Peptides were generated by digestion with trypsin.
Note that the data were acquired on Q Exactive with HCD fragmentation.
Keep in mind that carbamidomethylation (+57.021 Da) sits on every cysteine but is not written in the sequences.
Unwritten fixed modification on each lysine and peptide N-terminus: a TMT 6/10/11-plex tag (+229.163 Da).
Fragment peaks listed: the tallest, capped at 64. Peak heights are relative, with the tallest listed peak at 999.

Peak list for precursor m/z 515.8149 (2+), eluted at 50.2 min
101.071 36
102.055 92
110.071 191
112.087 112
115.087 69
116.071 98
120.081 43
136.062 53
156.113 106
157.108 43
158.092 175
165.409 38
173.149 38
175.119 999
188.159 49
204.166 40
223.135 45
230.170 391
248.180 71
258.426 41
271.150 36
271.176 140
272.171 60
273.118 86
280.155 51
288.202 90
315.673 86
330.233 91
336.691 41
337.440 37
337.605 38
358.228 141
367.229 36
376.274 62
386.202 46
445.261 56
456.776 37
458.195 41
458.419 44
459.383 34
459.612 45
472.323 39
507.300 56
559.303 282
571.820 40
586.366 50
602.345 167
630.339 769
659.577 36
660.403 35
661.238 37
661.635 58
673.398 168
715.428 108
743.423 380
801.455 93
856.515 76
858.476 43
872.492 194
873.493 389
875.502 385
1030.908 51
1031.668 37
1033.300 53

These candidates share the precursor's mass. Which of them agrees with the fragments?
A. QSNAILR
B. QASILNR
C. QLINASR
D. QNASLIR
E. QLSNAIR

Answer: A
Matched b and y ions per candidate: 11 for A, 4 for B, 4 for C, 7 for D and 6 for E.

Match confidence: confident
Peak labels: {"y1": 175.119, "y2": 288.202, "y4": 472.323, "y5": 586.366, "y6": 673.398, "b1": 358.228, "b2": 445.261, "b3": 559.303, "b4": 630.339, "b5": 743.423, "b6": 856.515, "y1-H2O": 157.108, "y1-NH3": 158.092, "y2-NH3": 271.176, "a1": 330.233, "a4": 602.345, "a5": 715.428, "prec-NH3^2+": 507.300, "SNA internal": 273.118, "SNAI internal": 386.202, "immonium Q": 101.071, "immonium R-NH3": 112.087, "cleaved tag": 230.170}